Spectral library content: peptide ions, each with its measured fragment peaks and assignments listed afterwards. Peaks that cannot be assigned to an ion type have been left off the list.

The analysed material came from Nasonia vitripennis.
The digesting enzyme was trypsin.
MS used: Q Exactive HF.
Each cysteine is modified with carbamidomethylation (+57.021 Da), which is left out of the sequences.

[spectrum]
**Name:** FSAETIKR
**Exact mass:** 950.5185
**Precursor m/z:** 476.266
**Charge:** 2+
m/z (Th),height [%],label
74.0607,4,immonium T
84.0450,11,immonium E-H2O
84.0812,25,immonium K-NH3
86.0968,76,immonium L/I
102.0554,15,immonium E
112.0869,3,immonium R-NH3
120.0807,100,immonium F
129.1132,2,immonium R
158.0921,4,y1-NH3
159.0762,7,internal SA
175.1185,40,y1
201.0862,2,internal AE
207.1124,24,a2
215.1382,6,internal TI
217.0965,7,b2-H2O
235.1063,14,b2
259.1759,2,y4^2
288.1335,9,b3-H2O
303.2119,4,y2
323.6986,3,y5^2
350.2126,3,y6-H2O^2
359.2161,15,y6^2
402.7306,20,y7^2
416.2967,2,y3
467.2657,5,prec-H2O^2
517.3481,19,y4
646.3829,12,y5
717.4229,27,y6
804.4569,16,y7
Estimated probability: 99%

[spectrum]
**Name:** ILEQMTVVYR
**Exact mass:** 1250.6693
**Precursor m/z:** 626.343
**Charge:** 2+
m/z (Th),height [%],label
101.0713,9,immonium Q
102.0555,12,immonium E
104.0535,4,immonium M
136.0756,38,immonium Y
158.0927,7,y1-NH3
173.1280,3,internal TV-CO
175.1194,22,y1
183.1128,7,internal TV-H2O
199.1804,100,a2
201.1234,15,internal TV
215.1392,14,internal LE-CO
227.1754,55,b2
240.0973,14,internal EQ-H2O
243.1327,11,internal LE
258.1083,12,internal EQ
338.1802,16,y2
356.2158,7,b3
371.1953,10,internal LEQ
420.2254,2,y3-NH3
437.2522,23,y3
439.7306,4,y7-H2O^2
502.2344,3,internal LEQM
536.3213,20,y4
617.3362,4,prec-H2O^2
637.3674,42,y5
768.4064,47,y6
878.4572,4,y7-H2O
879.4369,11,y7-NH3
896.4637,54,y7
1007.4963,9,y8-H2O
1008.4920,11,y8-NH3
1025.5090,90,y8
1138.5927,17,y9
Estimated probability: 99%

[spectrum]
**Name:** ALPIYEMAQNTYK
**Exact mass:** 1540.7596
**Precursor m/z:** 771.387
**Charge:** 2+
m/z (Th),height [%],label
129.1020,9,y1-H2O
130.0861,5,y1-NH3
136.0755,9,immonium Y
147.1123,9,y1
157.1333,20,a2
183.1488,100,internal LP-CO
185.1279,10,b2
200.1032,1,internal AQ
211.1436,50,internal LP
216.0980,2,internal NT
249.1598,1,internal IY-CO
265.1183,3,internal TY
277.1548,1,internal IY
282.1805,15,b3
293.1123,7,internal YE
310.1745,8,y2
331.1404,1,internal MAQ
367.2690,2,a4
374.2067,15,internal PIY
395.2655,1,b4
411.2217,5,y3
424.1518,3,internal YEM
503.2482,15,internal PIYE
508.2405,1,y4-NH3
525.2653,11,y4
634.2913,4,internal PIYEM
636.3005,5,y5-NH3
653.3245,9,y5
670.3155,1,y11-H2O^2
670.8161,2,y11-NH3^2
679.3234,21,y11^2
705.3255,4,internal PIYEMA
707.3372,1,y6-NH3
724.3600,23,y6
855.4013,32,y7
966.4312,3,y8-H2O
967.4280,4,y8-H2O isotope
984.4429,33,y8
1129.4951,4,y9-H2O
1147.5066,94,y9
1260.5869,13,y10
1357.6495,13,y11
Estimated probability: 99%